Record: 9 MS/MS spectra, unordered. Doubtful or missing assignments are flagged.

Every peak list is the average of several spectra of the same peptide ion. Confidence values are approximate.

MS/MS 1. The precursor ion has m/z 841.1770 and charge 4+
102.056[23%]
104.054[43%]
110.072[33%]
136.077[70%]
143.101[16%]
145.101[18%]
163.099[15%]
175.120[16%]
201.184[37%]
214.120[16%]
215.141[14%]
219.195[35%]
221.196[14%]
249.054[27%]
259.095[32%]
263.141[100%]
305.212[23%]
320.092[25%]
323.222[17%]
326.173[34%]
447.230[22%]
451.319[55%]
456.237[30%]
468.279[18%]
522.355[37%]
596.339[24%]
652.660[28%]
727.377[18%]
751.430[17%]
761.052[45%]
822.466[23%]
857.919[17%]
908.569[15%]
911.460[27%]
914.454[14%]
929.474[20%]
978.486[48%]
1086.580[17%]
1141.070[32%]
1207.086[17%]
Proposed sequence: [+304.2054]-RGQDDAIMEEHQIQPIDMVVVNLYPF (prob. 60%); anything else (prob. 40%)
Explained peaks: 102.06 [immonium E], 104.05 [immonium M], 110.07 [immonium H], 136.08 [immonium Y], 263.14 [y2], 305.21 [intact tag], 326.17 [PID internal], 652.66 [b14+++], 761.05 [b17+++], 857.92 [b12++], 914.45 [b13++], 929.47 [b6-H2O], 978.49 [b14++], 1141.07 [b17++]

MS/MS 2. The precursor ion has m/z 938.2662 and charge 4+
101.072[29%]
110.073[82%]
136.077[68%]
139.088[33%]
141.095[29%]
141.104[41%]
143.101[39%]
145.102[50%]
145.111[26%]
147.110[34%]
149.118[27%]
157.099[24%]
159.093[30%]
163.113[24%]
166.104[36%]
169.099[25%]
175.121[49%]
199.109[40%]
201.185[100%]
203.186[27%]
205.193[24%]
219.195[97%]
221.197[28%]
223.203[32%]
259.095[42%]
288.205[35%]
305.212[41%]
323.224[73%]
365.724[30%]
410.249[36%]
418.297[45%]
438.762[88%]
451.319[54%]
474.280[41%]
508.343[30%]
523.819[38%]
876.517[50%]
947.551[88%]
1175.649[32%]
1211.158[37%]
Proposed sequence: [+304.2054]-SLATAAGAVAGGVAGQGVQSAMNK[+304.2054]TQGVELEIR (prob. 60%); anything else (prob. 40%)
Explained peaks: 101.07 [immonium Q], 175.12 [y1], 288.21 [y2], 305.21 [intact tag], 876.52 [b7], 947.55 [b8]

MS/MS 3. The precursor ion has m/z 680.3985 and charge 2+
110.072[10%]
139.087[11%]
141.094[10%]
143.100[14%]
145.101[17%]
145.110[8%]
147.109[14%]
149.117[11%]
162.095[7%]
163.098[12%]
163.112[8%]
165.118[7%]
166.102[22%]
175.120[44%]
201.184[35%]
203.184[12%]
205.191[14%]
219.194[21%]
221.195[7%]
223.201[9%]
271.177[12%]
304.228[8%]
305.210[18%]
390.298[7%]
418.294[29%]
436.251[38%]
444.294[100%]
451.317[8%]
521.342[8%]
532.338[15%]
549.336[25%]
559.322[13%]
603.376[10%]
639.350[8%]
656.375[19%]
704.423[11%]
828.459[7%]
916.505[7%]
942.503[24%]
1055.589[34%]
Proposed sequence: [+304.2054]-LNATPN[+0.9840]GVIR (prob. 99%)
Modified residues: an iTRAQ 8-plex tag on the N-terminus and deamidation on N6 | Elemental formula: C52[13C]7H102N17[15N]O18 | Theoretical neutral mass: 1358.7825 Da | Share of listed intensity explained: 46% | From protein: Cytosol non-specific dipeptidase (pepD, P15288)
Explained peaks: 175.12 [y1], 271.18 [y2-NH3], 305.21 [intact tag], 390.30 [a1], 418.29 [b1], 444.29 [y4], 532.34 [b2], 559.32 [y5], 603.38 [b3], 639.35 [y6-NH3], 656.38 [y6], 704.42 [b4], 828.46 [y8], 916.51 [b6], 942.50 [y9]

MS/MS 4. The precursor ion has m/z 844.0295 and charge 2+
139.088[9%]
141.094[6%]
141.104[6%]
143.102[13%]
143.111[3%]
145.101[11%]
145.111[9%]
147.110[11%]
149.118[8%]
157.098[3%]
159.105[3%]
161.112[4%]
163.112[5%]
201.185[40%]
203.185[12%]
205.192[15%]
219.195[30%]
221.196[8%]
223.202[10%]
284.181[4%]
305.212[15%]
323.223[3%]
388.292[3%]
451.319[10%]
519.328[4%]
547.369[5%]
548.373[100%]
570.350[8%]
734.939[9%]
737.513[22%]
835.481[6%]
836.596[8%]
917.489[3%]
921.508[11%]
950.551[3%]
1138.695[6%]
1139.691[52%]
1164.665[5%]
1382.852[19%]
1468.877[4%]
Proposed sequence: [+304.2054]-K[+304.2054]VSTDPK[+304.2054] (prob. 99%)
Modified residues: an iTRAQ 8-plex tag on the N-terminus, an iTRAQ 8-plex tag on K1 and an iTRAQ 8-plex tag on K7 | Elemental formula: C54[13C]21H131N18[15N]3O21 | Theoretical neutral mass: 1686.0444 Da | Share of listed intensity explained: 42% | From protein: PTS system mannose-specific EIIAB component (manX, P69797)
Explained peaks: 305.21 [intact tag], 451.32 [y1], 548.37 [y2], 570.35 [b5++], 737.51 [b1], 950.55 [y6], 1139.69 [b5]

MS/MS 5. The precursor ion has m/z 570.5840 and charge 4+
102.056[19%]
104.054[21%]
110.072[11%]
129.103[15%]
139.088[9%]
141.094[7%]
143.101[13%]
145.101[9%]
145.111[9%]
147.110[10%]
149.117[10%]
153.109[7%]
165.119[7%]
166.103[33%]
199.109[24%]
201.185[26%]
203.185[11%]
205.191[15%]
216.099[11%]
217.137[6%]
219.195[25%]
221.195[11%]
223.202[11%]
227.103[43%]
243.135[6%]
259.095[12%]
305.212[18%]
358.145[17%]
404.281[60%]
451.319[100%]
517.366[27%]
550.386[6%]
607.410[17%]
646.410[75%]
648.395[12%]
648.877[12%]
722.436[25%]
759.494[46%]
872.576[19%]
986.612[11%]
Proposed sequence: [+304.2054]-VLELINTPEMLN[+0.9840]GVK[+304.2054] (prob. 99%)
Modified residues: an iTRAQ 8-plex tag on the N-terminus, deamidation on N12 and an iTRAQ 8-plex tag on K15 | Elemental formula: C88[13C]14H175N23[15N]2O30S | Theoretical neutral mass: 2278.3068 Da | Share of listed intensity explained: 66% | From protein: Succinylornithine transaminase (astC, P77581)
Explained peaks: 102.06 [immonium E], 104.05 [immonium M], 199.11 [TP internal], 216.10 [NT internal], 227.10 [PE internal], 243.14 [LE internal], 305.21 [intact tag], 358.15 [PEM internal], 404.28 [b1], 451.32 [y1], 517.37 [b2], 550.39 [y2], 607.41 [y3], 646.41 [b3], 722.44 [y4], 759.49 [b4], 872.58 [b5], 986.61 [b6]

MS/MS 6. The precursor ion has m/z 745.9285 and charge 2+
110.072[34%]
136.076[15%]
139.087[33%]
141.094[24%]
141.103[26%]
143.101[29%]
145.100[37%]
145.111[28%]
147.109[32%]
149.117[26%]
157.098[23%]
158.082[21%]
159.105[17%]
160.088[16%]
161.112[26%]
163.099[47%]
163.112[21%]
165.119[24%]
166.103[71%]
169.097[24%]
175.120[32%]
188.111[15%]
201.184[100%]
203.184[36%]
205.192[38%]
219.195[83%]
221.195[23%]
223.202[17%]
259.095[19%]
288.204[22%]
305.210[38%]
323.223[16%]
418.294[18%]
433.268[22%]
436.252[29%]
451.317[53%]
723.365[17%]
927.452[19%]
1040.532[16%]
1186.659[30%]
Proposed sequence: [+304.2054]-MSEAFGLK[+304.2054] (prob. 90%)
Modified residues: an iTRAQ 8-plex tag on the N-terminus and an iTRAQ 8-plex tag on K8 | Elemental formula: C53[13C]14H111N15[15N]2O18S | Theoretical neutral mass: 1489.8424 Da | Share of listed intensity explained: 14% | From protein: Probable multidrug ABC transporter ATP-binding protein YbhF (ybhF, P0A9U1)
Explained peaks: 305.21 [intact tag], 436.25 [b1], 451.32 [y1], 723.37 [b4], 927.45 [b6], 1040.53 [b7]

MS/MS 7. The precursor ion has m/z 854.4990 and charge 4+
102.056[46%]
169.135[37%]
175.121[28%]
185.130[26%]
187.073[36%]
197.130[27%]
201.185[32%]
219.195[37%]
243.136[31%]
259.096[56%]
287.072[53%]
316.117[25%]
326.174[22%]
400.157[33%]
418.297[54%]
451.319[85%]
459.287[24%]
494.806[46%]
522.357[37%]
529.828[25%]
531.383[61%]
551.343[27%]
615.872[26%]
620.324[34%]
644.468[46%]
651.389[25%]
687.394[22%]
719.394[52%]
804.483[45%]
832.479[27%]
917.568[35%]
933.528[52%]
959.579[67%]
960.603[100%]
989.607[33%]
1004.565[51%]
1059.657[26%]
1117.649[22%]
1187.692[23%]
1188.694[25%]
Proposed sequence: [+304.2054]-LLSDALALEAAGAQLLVLEC[+57.0215]VPVELAK[+304.2054] (prob. 90%)
Modified residues: an iTRAQ 8-plex tag on the N-terminus, carbamidomethylation on C20 and an iTRAQ 8-plex tag on K27 | Elemental formula: C140[13C]14H264N36[15N]2O45S | Theoretical neutral mass: 3413.9669 Da | Share of listed intensity explained: 31% | From protein: 3-methyl-2-oxobutanoate hydroxymethyltransferase (panB, P31057)
Explained peaks: 102.06 [immonium E], 326.17 [PVE internal], 418.30 [b1], 451.32 [y1], 522.36 [y2], 531.38 [b2], 804.48 [b5], 917.57 [b6], 960.60 [y6]

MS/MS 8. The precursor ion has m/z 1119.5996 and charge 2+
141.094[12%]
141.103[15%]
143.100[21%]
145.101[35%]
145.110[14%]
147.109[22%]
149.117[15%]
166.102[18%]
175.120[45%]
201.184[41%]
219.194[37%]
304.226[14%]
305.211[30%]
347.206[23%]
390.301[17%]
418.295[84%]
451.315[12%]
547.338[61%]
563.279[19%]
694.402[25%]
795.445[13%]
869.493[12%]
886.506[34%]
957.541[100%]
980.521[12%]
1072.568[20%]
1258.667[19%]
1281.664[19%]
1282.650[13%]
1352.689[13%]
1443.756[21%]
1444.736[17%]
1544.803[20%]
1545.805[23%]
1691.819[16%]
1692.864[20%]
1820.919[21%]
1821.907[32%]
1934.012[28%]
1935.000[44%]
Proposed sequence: [+304.2054]-LEFTGQSVDAPLLSETAR (prob. 99%)
Modified residues: an iTRAQ 8-plex tag on the N-terminus | Elemental formula: C91[13C]7H160N25[15N]O33 | Theoretical neutral mass: 2237.1846 Da | Share of listed intensity explained: 67% | From protein: Methionine import ATP-binding protein MetN (metN, P30750)
Explained peaks: 175.12 [y1], 305.21 [intact tag], 347.21 [y3], 390.30 [a1], 418.30 [b1], 547.34 [b2], 563.28 [y5], 694.40 [b3], 795.45 [b4], 869.49 [y8-NH3], 886.51 [y8], 957.54 [y9], 980.52 [b6], 1072.57 [y10], 1258.67 [y12], 1281.66 [b9], 1282.65 [b9 isotope], 1352.69 [b10], 1443.76 [y14], 1444.74 [y14 isotope], 1544.80 [y15], 1545.81 [b12-NH3], 1691.82 [y16], 1820.92 [y17], 1821.91 [y17 isotope]

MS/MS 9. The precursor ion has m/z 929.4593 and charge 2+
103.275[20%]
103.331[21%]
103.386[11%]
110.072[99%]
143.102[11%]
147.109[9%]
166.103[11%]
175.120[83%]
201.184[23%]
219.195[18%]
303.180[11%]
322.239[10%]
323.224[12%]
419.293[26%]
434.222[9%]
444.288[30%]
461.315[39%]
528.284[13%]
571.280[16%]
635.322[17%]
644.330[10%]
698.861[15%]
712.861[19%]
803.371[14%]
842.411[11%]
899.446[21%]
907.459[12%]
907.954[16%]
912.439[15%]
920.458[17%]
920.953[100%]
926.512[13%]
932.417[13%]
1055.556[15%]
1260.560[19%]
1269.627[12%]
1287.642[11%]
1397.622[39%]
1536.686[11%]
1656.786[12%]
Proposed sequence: [+304.2054]-RHAQEEMTHMQR (prob. 99%)
Modified residues: an iTRAQ 8-plex tag on the N-terminus | Elemental formula: C68[13C]7H124N27[15N]O23S2 | Theoretical neutral mass: 1856.9041 Da | Share of listed intensity explained: 65% | From protein: Bacterial non-heme ferritin (ftnA, P0A998)
Explained peaks: 110.07 [immonium H], 175.12 [y1], 303.18 [y2], 434.22 [y3], 461.32 [b1], 528.28 [b6++], 571.28 [y4], 635.32 [b8-H2O++], 644.33 [b8++], 712.86 [b9++], 803.37 [y6], 842.41 [b11++], 920.46 [precursor-H2O++], 920.95 [precursor-NH3++], 926.51 [b5], 932.42 [y7], 1055.56 [b6], 1260.56 [y10], 1269.63 [b8-H2O], 1287.64 [b8], 1397.62 [y11]

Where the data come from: Species sampled: Escherichia coli. The fragmentation method was HCD.